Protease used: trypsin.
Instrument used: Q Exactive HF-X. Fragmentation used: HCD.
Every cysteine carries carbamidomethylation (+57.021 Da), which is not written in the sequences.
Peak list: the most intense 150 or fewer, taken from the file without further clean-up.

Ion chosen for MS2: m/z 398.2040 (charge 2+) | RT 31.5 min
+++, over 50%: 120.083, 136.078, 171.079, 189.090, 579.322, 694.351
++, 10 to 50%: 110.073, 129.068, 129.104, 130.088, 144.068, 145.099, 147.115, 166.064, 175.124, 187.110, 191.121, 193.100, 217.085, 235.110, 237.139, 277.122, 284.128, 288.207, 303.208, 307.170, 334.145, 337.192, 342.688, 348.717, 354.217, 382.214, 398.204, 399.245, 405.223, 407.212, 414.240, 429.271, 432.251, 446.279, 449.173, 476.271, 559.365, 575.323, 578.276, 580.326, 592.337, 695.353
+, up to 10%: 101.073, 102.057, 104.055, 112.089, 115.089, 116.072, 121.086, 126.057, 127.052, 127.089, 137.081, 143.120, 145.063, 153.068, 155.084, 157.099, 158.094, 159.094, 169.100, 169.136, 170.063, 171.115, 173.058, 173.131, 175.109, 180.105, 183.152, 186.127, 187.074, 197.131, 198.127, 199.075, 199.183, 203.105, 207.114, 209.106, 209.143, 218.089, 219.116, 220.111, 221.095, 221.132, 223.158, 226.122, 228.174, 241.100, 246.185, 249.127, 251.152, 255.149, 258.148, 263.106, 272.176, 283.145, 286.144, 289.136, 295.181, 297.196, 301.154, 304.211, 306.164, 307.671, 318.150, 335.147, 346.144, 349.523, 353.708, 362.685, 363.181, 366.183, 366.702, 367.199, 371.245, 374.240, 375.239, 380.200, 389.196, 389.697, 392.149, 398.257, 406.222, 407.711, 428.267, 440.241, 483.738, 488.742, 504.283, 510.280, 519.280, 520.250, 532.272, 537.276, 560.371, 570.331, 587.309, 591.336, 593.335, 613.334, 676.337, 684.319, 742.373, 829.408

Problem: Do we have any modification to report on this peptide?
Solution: Modifications to report: none.

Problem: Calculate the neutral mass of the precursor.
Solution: M = (m/z − 1.00728) × 2 = 794.393 Da.

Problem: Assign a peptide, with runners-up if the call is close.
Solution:
#1 TDFEGVK (confidence 0.99)

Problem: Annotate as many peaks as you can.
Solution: 147.115: y_1+; 246.185: y_2+; 303.208: y_3+; 432.251: y_4+; 579.322: y_5+; 694.351: y_6+; 217.085: b_2+; 129.104: y_1-H2O+; 130.088: y_1-NH3+; 228.174: y_2-H2O+; 414.240: y_4-H2O+; 676.337: y_6-H2O+; 199.075: b_2-H2O+; 346.144: b_3-H2O+; 189.090: a_2+; 389.196: p-H2O++; 398.204: p++; 286.144: int. EGV; 334.145: int. FEG; 392.149: int. DFE; 449.173: int. DFEG; 102.057: immonium E; 120.083: immonium F; 121.086: immonium F iso1; 218.089: b_2+ iso1; 304.211: y_3+ iso1; 335.147: int. FEG iso1; 389.697: p-H2O++ iso1; 580.326: y_5+ iso1; 695.353: y_6+ iso1

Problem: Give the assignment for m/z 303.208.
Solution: The identity of the m/z 303.208 peak is y_3+: the last 3 residues (GVK), charge 1+.

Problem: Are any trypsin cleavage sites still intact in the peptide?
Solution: No missed sites.